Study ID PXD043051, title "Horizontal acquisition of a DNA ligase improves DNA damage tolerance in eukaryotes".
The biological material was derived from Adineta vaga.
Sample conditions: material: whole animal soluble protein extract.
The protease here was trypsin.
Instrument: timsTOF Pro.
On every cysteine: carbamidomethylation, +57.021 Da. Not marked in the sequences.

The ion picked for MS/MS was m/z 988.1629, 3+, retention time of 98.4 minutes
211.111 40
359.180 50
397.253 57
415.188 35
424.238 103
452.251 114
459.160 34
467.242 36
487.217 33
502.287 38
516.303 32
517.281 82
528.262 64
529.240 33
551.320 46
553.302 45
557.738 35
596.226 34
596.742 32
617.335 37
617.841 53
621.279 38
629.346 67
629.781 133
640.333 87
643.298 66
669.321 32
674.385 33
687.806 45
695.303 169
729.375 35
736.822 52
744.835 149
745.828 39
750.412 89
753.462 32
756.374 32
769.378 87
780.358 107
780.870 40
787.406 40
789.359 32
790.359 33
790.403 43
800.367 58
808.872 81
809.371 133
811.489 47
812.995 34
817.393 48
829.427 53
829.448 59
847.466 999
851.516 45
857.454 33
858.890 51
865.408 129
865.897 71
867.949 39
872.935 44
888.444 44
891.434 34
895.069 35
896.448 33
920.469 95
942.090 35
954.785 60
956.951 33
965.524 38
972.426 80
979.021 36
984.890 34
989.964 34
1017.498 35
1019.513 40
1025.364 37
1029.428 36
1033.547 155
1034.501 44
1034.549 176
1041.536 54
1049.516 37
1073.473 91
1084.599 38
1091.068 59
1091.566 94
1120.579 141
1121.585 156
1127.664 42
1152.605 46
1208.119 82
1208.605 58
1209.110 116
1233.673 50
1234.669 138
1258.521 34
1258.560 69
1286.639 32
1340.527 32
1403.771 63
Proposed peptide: LAIDDDSNQTGQMVAGLLSWPQAVFASK
Estimated confidence: 90%
Also possible: n/a
Molecular formula: C130H204N34O43S | Theoretical neutral mass: 2961.4542 Da | Precursor mass error: +4.3 ppm | Intensity explained: 40% | Bond coverage: 13 of 27 | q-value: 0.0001 | Measured neutral mass: 2961.467 Da | Residues the ladder does not order: L1-D5, S7-Q9, G11-Q12, M13-A15, G16-L17, Q22-A23, F25-K28
Fragment matches:
- y8^2+, 424.238
- y4, 452.251
- y9^2+, 517.281
- b5, 528.262
- y5, 551.320
- y11^2+, 617.335
- y11^2+ isotope, 617.841
- b6, 643.298
- y7, 750.412
- y8-18, 829.448
- y8, 847.466
- b9, 972.426
- y9, 1033.547
- y9 isotope, 1034.549
- b10, 1073.473
- y10, 1120.579
- y10 isotope, 1121.585
- y23-18^2+, 1209.110
- y11, 1233.673
- b12, 1258.560
- y13, 1403.771